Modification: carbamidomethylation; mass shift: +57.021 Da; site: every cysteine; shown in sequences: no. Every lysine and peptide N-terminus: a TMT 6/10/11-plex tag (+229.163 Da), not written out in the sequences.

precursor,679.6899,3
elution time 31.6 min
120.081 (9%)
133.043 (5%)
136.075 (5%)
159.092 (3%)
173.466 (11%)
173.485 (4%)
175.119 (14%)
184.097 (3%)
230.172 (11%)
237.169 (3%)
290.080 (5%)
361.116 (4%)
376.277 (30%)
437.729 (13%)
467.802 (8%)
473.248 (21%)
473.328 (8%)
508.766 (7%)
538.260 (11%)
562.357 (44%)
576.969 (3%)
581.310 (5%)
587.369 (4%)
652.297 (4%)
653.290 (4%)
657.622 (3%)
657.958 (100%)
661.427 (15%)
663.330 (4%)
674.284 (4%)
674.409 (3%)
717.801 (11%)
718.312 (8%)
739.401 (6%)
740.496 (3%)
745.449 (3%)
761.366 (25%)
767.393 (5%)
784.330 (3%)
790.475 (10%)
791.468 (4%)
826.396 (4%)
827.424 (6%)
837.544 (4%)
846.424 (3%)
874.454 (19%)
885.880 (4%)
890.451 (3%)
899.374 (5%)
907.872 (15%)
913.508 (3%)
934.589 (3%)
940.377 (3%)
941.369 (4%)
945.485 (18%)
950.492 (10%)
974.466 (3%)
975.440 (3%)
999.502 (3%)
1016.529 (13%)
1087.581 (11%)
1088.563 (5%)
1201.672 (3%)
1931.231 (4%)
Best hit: W[Dioxidation]SPELAAACEVWK, probability 85%
Modifications: dioxidation on W1
Calculated monoisotopic mass: 2036.0443 Da
Bonds covered: 9 of 12
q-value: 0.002
From protein: Ribulose bisphosphate carboxylase large chain (rbcL, P00877)
Location: 451-463
Protein's organism: Chlamydomonas reinhardtii
Order taken from the database: W1-E4
Identified fragments:
mz,ion
133.043,imm C(cam)
159.092,imm W
230.172,intact tag
361.116,int ACE
376.277,y1
562.357,y2
661.427,y3
761.366,b4
790.475,y4
874.454,b5
945.485,b6
950.492,y5
1016.529,b7
1087.581,b8

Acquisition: Biological source: Chlamydomonas reinhardtii. Conditions of this sample: material: extracellular vesicles from culture medium. The sample was digested using trypsin. Measured on Orbitrap Fusion (HCD).